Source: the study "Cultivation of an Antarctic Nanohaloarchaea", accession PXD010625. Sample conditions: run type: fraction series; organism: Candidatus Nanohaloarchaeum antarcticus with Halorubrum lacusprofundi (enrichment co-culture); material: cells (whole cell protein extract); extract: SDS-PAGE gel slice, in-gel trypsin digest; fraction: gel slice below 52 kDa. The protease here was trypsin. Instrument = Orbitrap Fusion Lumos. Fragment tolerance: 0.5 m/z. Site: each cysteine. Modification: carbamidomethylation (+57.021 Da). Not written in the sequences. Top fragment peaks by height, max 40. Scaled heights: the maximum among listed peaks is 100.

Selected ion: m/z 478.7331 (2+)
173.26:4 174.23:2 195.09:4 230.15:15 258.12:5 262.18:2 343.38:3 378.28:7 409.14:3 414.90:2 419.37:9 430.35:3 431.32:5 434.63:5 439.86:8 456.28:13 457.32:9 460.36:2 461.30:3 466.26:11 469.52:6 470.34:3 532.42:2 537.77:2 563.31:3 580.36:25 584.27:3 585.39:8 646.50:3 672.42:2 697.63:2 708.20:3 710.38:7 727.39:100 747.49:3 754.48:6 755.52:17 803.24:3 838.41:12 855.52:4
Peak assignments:
262.18  y2 +SR
409.14  y3 +F
466.26  y4 +G
580.36  y5 +N
727.39  y6 +F
855.52  y7 +Q
230.15  b2 +TQ
563.31  y5-NH3
710.38  y6-NH3
838.41  y7-NH3
419.37  y7-H2O(2+)
Ranking: {"TQFNGFSR": 0.99}
Chemical formula: C42H61N13O13 | Calculated monoisotopic mass: 955.4512 Da | Precursor error: +0.5 ppm | Precursor neutral mass: 955.452 Da